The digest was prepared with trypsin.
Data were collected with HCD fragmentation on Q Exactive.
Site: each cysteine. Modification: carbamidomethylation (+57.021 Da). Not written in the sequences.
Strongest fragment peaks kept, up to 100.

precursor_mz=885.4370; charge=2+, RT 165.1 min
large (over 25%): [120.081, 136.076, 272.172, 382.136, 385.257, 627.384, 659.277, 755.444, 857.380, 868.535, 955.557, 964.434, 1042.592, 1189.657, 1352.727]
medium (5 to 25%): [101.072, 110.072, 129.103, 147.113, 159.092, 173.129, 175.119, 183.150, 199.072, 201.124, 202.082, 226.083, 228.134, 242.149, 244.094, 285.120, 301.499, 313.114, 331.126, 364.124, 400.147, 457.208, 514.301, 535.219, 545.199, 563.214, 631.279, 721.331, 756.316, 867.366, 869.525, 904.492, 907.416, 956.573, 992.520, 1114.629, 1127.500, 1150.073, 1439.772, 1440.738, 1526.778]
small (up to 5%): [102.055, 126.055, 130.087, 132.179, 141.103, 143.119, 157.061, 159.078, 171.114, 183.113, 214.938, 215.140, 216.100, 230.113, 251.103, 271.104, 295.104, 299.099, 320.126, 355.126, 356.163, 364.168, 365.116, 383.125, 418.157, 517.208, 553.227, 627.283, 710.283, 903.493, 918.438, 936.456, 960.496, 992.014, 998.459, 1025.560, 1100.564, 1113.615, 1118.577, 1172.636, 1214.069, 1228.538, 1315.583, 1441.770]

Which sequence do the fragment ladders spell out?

At charge 2+, a precursor m/z of 885.4370 gives a neutral mass of 1768.859 Da.

y ladder as read from the C-terminus, with water plus a proton (19.018) as the base:
y1 175.119: +156.101 = R
y2 272.172: +97.053 = P
y3 385.257: +113.085 = L/I
y4 514.301: +129.044 = E
y5 627.384: +113.083 = L/I
y6 755.444: +128.060 = Q
y7 868.535: +113.091 = L/I
y8 955.557: +87.022 = S
y9 1042.592: +87.035 = S
y10 1189.657: +147.065 = F
y11 1352.727: +163.070 = Y
y12 1439.772: +87.045 = S
Final y -> MH+: 330.09 = residues left unassigned

The b series is read from the N-terminus and starts from a proton (1.007):
b2 244.094: +243.087 = possibly D + Q, or E + N, or G + W
b3 331.126: +87.032 = S
b4 418.157: +87.031 = S

Partial sequence: [gap 243.087]SSYFSSLQLELPR. Each L may be isoleucine.

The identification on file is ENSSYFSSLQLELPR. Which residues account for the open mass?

EN weighs 243.086, for the gap of 243.087.
The peptide's calculated mass is 1768.863 Da.

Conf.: firm, 99%
Fragment ions: 175.119 [y1 +R], 272.172 [y2 +P], 385.257 [y3 +L], 514.301 [y4 +E], 627.384 [y5 +L], 755.444 [y6 +Q], 868.535 [y7 +L], 955.557 [y8 +S], 1042.592 [y9 +S], 1189.657 [y10 +F], 1352.727 [y11 +Y], 1439.772 [y12 +S], 1526.778 [y13 +S], 244.094 [b2 +EN], 331.126 [b3 +S], 418.157 [b4 +S], 1025.560 [y9-NH3], 1172.636 [y10-NH3], 226.083 [b2-H2O], 313.114 [b3-H2O], 400.147 [b4-H2O], 563.214 [b5-H2O], 710.283 [b6-H2O], 102.055 [a1], 216.100 [a2], 173.129 [internal-SL-CO], 183.113 [internal-SL-H2O], 201.124 [internal-SL], 202.082 [internal-NS], 242.149 [internal-LQ], 251.103 [internal-SY], 101.072 [imm Q], 120.081 [imm F], 136.076 [imm Y]